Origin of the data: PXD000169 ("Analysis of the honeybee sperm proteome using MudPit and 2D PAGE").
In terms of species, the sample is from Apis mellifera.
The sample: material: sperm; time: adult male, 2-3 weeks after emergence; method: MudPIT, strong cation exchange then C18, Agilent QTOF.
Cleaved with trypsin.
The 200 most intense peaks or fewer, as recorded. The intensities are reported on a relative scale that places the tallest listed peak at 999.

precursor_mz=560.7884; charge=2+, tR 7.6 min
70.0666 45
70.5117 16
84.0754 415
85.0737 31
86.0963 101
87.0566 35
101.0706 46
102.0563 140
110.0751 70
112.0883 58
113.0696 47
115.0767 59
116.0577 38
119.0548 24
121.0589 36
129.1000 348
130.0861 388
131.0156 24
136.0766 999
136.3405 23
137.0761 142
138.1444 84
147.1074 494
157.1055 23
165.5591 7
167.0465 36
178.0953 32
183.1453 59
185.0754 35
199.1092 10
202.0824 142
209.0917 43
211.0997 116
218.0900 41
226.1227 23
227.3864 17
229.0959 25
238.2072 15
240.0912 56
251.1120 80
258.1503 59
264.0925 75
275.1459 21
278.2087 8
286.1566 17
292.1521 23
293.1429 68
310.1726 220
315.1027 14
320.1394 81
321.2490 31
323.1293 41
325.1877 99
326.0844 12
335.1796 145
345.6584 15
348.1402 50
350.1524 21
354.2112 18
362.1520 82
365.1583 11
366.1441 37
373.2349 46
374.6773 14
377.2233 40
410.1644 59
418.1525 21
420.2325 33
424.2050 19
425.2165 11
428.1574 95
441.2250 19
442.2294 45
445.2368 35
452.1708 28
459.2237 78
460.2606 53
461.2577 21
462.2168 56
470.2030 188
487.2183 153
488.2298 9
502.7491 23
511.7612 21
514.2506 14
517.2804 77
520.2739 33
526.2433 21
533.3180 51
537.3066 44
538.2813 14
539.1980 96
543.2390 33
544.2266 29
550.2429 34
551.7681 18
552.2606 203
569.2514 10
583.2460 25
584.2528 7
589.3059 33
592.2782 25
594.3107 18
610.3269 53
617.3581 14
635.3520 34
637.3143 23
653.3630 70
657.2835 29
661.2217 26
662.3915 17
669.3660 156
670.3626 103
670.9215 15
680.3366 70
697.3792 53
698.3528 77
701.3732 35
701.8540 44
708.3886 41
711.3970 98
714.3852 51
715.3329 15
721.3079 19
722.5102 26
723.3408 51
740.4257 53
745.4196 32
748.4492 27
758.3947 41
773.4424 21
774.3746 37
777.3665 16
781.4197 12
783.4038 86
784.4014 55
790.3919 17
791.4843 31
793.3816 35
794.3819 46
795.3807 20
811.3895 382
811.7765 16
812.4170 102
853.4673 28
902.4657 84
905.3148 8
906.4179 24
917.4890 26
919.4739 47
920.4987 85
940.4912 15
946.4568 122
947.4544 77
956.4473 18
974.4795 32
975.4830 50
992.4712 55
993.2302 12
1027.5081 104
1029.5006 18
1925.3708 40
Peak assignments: 147.1074 y1, 310.1726 y2, 424.2050 y3, 537.3066 y4, 919.4739 y7, 460.2606 y7++, 517.2804 y8++, 202.0824 b2, 487.2183 b4, 697.3792 b6, 811.3895 b7, 974.4795 b8, 129.1000 y1-H2O, 130.0861 y1-NH3, 293.1429 y2-NH3, 520.2739 y4-NH3, 773.4424 y6-NH3, 902.4657 y7-NH3, 470.2030 b4-NH3, 680.3366 b6-NH3, 793.3816 b7-H2O, 794.3819 b7-NH3, 956.4473 b8-H2O, 669.3660 a6, 783.4038 a7, 551.7681 precursor-H2O++, 552.2606 precursor-NH3++, 286.1566 internal ER, 325.1877 internal PLN, 70.0666 immonium P, 86.0963 immonium L/I, 87.0566 immonium N, 102.0563 immonium E, 112.0883 immonium R-NH3, 136.0766 immonium Y, 488.2298 b4 M+1, 670.3626 a6 M+1, 784.4014 a7 M+1, 795.3807 b7-NH3 M+1
Candidate sequences:
1. SNERPLNYK, probability 0.99
Calculated monoisotopic mass: 1119.5673 Da | Precursor mass error: -4.5 ppm | Backbone bonds with an ion: 7 of 8 | Source protein: Multiple inositol polyphosphate phosphatase 1 (100578307, A0A7M7G9X0) | Protein's organism: Apis mellifera | Stretches of unproven order: E3-R4